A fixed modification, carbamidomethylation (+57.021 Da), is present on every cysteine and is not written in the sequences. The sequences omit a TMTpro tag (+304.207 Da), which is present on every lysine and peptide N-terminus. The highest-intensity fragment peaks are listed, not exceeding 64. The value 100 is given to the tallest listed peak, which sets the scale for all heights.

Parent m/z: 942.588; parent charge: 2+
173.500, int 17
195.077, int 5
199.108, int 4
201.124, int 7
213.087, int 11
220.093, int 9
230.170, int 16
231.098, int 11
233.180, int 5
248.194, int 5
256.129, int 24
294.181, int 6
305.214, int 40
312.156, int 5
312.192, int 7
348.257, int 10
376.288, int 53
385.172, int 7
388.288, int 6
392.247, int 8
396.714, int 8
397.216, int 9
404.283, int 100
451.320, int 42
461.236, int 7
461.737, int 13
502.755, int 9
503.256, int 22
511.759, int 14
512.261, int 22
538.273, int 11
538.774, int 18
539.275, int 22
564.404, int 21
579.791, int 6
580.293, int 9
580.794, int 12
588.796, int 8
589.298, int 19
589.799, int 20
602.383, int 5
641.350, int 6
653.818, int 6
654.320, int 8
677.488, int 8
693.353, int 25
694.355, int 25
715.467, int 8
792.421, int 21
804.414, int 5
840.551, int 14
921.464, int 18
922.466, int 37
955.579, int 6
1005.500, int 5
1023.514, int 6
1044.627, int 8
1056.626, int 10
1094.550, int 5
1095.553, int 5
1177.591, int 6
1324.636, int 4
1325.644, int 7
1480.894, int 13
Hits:
1) VPTLLTDYILK (0.99)
Mods: only the fixed ones
Share of listed intensity explained: 38%
Backbone bonds with an ion: 9 of 10
From protein: Fasciculation and elongation protein zeta-1 (Fez1, P97577)
Location: 378-388
Species: Rattus norvegicus
Neutral mass: 1883.161 Da
Identified fragments: 294.181 -> internal PTL-H2O | 305.214 -> tag ion | 312.192 -> internal PTL | 376.288 -> a1 | 404.283 -> b1 | 451.320 -> y1 | 564.404 -> y2 | 602.383 -> b3 | 641.350 -> internal PTLLTD | 677.488 -> y3 | 715.467 -> b4 | 840.551 -> y4 | 955.579 -> y5 | 1044.627 -> b7 | 1056.626 -> y6 | 1480.894 -> y10

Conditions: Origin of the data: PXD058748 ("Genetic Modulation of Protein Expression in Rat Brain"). The specimen is from Rattus norvegicus. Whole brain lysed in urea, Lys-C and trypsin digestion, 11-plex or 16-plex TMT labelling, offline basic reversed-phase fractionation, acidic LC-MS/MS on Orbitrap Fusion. Experimental condition: material: whole brain. Digestion was done with trypsin. MS/MS on Orbitrap Fusion, fragmentation by HCD.